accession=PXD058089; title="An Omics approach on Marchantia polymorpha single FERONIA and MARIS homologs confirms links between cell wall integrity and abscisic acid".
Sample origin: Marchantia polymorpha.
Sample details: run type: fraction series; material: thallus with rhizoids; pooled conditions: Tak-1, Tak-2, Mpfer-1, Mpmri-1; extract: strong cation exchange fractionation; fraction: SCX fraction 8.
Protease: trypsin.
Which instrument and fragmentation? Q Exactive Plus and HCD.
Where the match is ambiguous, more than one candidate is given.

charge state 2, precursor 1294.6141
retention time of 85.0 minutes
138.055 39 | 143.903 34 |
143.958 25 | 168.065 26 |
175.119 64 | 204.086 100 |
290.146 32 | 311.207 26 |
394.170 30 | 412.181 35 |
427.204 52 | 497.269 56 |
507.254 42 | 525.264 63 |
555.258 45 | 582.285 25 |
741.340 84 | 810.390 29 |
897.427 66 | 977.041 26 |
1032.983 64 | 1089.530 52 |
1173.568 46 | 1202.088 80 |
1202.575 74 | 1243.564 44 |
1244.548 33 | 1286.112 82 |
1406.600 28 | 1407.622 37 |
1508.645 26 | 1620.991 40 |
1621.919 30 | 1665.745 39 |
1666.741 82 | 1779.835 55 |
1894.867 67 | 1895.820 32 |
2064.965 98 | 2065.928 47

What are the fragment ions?
y1 +R = 175.119 | y2 +D = 290.146 | y3 +H = 427.204 | y4 +Q = 555.258 | y5 +W = 741.340 | y7 +GV = 897.427 | y10 +SC[+57.0215]V = 1243.564 | y14 = 1665.745 | b5 = 412.181 | b6 +I = 525.264 | b7 +G = 582.285 | b9 +ID = 810.390 | b5-H2O = 394.170 | b6-H2O = 507.254 | a6 = 497.269

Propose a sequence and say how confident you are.
GEGPAIGIDLGTTYSC[+57.0215]VGVWQHDR (prob. 99%)

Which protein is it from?
Uncharacterized protein (AXG93_3506s1130, A0A176VKF2), residues 5 to 28.